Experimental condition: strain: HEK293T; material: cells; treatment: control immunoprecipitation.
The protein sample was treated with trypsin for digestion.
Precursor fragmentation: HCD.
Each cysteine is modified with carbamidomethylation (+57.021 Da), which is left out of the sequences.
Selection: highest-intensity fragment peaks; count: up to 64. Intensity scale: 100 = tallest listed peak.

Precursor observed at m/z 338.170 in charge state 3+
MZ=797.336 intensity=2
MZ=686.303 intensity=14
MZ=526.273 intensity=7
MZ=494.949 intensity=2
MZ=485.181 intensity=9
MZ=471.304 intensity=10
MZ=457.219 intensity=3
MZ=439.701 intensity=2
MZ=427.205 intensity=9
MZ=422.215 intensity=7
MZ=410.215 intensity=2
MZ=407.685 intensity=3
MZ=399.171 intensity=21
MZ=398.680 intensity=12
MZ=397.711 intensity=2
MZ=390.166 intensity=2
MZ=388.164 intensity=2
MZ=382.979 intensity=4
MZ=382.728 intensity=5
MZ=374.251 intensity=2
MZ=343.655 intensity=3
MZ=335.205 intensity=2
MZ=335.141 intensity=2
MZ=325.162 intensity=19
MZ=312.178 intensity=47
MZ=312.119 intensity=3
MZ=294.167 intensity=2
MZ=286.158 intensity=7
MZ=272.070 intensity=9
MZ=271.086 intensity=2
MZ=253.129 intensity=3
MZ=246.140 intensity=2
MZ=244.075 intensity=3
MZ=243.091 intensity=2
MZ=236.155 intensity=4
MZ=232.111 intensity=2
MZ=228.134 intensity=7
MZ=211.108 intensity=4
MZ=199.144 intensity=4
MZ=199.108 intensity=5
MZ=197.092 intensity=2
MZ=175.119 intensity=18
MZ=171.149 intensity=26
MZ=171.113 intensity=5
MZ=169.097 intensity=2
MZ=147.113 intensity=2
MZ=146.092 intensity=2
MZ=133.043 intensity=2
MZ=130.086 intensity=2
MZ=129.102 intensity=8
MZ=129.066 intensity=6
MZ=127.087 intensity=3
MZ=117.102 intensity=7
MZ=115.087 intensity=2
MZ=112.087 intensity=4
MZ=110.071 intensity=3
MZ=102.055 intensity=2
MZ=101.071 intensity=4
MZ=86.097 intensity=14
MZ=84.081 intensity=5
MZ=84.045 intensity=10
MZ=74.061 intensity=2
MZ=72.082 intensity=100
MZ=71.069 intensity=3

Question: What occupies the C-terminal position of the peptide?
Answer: It is arginine (R).

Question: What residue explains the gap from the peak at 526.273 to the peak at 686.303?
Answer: Measured gap 160.030 versus residue mass 160.031: a match to cysteine (C) with carbamidomethylation.

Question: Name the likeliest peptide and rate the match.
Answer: VVQCVDHR
Estimated confidence: 99%

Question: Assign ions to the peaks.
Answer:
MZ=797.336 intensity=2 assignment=y6-NH3
MZ=686.303 intensity=14 assignment=y5
MZ=526.273 intensity=7 assignment=y4
MZ=494.949 intensity=2 assignment=unassigned
MZ=485.181 intensity=9 assignment=unassigned
MZ=471.304 intensity=10 assignment=unassigned
MZ=457.219 intensity=3 assignment=y7²⁺
MZ=439.701 intensity=2 assignment=unassigned
MZ=427.205 intensity=9 assignment=y3
MZ=422.215 intensity=7 assignment=unassigned
MZ=410.215 intensity=2 assignment=unassigned
MZ=407.685 intensity=3 assignment=y6²⁺
MZ=399.171 intensity=21 assignment=y6-NH3²⁺
MZ=398.680 intensity=12 assignment=y6-H2O²⁺
MZ=397.711 intensity=2 assignment=unassigned
MZ=390.166 intensity=2 assignment=unassigned
MZ=388.164 intensity=2 assignment=internal-VQC
MZ=382.979 intensity=4 assignment=unassigned
MZ=382.728 intensity=5 assignment=unassigned
MZ=374.251 intensity=2 assignment=unassigned
MZ=343.655 intensity=3 assignment=y5²⁺
MZ=335.205 intensity=2 assignment=unassigned
MZ=335.141 intensity=2 assignment=y5-NH3²⁺
MZ=325.162 intensity=19 assignment=unassigned
MZ=312.178 intensity=47 assignment=y2
MZ=312.119 intensity=3 assignment=unassigned
MZ=294.167 intensity=2 assignment=y2-H2O
MZ=286.158 intensity=7 assignment=unassigned
MZ=272.070 intensity=9 assignment=unassigned
MZ=271.086 intensity=2 assignment=unassigned
MZ=253.129 intensity=3 assignment=unassigned
MZ=246.140 intensity=2 assignment=unassigned
MZ=244.075 intensity=3 assignment=unassigned
MZ=243.091 intensity=2 assignment=unassigned
MZ=236.155 intensity=4 assignment=unassigned
MZ=232.111 intensity=2 assignment=unassigned
MZ=228.134 intensity=7 assignment=internal-VQ
MZ=211.108 intensity=4 assignment=unassigned
MZ=199.144 intensity=4 assignment=b2
MZ=199.108 intensity=5 assignment=unassigned
MZ=197.092 intensity=2 assignment=unassigned
MZ=175.119 intensity=18 assignment=y1
MZ=171.149 intensity=26 assignment=a2
MZ=171.113 intensity=5 assignment=unassigned
MZ=169.097 intensity=2 assignment=unassigned
MZ=147.113 intensity=2 assignment=unassigned
MZ=146.092 intensity=2 assignment=unassigned
MZ=133.043 intensity=2 assignment=imm(C(cam))
MZ=130.086 intensity=2 assignment=unassigned
MZ=129.102 intensity=8 assignment=unassigned
MZ=129.066 intensity=6 assignment=unassigned
MZ=127.087 intensity=3 assignment=unassigned
MZ=117.102 intensity=7 assignment=unassigned
MZ=115.087 intensity=2 assignment=unassigned
MZ=112.087 intensity=4 assignment=imm(R-NH3)
MZ=110.071 intensity=3 assignment=imm(H)
MZ=102.055 intensity=2 assignment=unassigned
MZ=101.071 intensity=4 assignment=imm(Q)
MZ=86.097 intensity=14 assignment=unassigned
MZ=84.081 intensity=5 assignment=unassigned
MZ=84.045 intensity=10 assignment=imm(Q-NH3)
MZ=74.061 intensity=2 assignment=unassigned
MZ=72.082 intensity=100 assignment=imm(V)
MZ=71.069 intensity=3 assignment=unassigned

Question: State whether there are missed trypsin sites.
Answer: Zero missed sites.

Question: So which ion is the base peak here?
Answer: Peak m/z 72.082 -> imm(V): the immonium ion of valine.

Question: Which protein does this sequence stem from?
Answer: Dual specificity protein kinase CLK2 (CLK2, P49760), residues 177 to 184.